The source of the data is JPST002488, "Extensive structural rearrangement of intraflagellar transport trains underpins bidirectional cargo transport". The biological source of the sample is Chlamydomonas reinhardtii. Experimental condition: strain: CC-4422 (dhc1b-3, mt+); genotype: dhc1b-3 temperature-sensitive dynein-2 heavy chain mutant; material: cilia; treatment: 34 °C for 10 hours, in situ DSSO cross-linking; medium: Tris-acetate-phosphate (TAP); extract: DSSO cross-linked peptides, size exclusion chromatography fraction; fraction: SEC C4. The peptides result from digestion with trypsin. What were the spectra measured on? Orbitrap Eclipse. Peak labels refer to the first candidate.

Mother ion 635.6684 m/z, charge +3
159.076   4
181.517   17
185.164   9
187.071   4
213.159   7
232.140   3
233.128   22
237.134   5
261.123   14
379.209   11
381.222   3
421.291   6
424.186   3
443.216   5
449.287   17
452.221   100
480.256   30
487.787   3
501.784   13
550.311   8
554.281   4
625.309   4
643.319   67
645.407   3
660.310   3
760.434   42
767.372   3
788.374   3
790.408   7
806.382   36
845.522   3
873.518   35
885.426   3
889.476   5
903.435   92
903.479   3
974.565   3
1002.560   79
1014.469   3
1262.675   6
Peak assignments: 185.164 a2, 213.159 b2, 232.140 y2, 233.128 internal PY-CO, 237.134 internal VH, 261.123 internal PY, 379.209 y3, 421.291 a4, 424.186 internal PYY, 443.216 y7-H2O^2, 449.287 b4, 452.221 y7^2, 480.256 y4, 501.784 b9^2, 550.311 b10^2, 554.281 internal PVDIE, 625.309 y5-H2O, 643.319 y5, 645.407 b6, 760.434 b7, 788.374 y6-H2O, 806.382 y6, 845.522 a8, 873.518 b8, 885.426 y7-H2O, 903.435 y7, 974.565 a9, 1002.560 b9, 1014.469 y8-H2O, 1262.675 b11
Suggested sequence: IVVHPVDIEPYYTFGR (prob. 0.99)
Elemental formula: C91H133N21O24; Error: +0.1 ppm; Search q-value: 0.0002; Precursor neutral mass: 1903.983 Da; Residues whose order the peaks leave open: I1-V2, V3-H4, P5-V6, G15-R16